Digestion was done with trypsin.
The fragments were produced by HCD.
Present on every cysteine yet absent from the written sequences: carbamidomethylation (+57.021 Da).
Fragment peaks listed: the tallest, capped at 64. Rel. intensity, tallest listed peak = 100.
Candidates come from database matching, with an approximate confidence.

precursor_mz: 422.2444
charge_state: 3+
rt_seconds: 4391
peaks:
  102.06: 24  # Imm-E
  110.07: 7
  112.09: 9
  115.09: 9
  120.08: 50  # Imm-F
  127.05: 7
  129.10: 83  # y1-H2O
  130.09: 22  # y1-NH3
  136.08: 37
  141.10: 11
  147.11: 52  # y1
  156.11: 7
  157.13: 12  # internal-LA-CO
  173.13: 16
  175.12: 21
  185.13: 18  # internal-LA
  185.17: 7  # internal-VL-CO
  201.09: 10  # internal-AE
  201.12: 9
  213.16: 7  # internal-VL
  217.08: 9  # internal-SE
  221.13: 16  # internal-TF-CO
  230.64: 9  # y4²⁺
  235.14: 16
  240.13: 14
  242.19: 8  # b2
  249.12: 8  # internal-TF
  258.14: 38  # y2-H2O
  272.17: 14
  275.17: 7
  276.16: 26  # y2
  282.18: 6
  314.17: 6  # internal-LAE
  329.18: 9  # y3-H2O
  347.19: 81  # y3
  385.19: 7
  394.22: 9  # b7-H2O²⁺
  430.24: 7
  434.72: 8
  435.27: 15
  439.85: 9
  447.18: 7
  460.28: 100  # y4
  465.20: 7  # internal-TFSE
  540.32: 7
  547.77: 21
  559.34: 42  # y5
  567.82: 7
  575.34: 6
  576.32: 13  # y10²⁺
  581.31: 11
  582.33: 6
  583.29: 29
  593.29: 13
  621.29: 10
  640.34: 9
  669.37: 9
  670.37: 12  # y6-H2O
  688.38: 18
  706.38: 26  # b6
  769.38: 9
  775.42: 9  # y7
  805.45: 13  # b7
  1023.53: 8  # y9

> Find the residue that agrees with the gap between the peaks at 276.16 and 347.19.
gap=71.03; residue=alanine (A); residue mass=71.04

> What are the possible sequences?
IKTFSEVLAEK
Certainty: 99%

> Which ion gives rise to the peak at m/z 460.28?
The m/z 460.28 peak is y4, meaning the last 4 residues (LAEK), charge 1+.

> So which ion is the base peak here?
The ion y4 accounts for m/z 460.28: the last 4 residues (LAEK), charge 1+.

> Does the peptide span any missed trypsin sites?
1 found, after K2.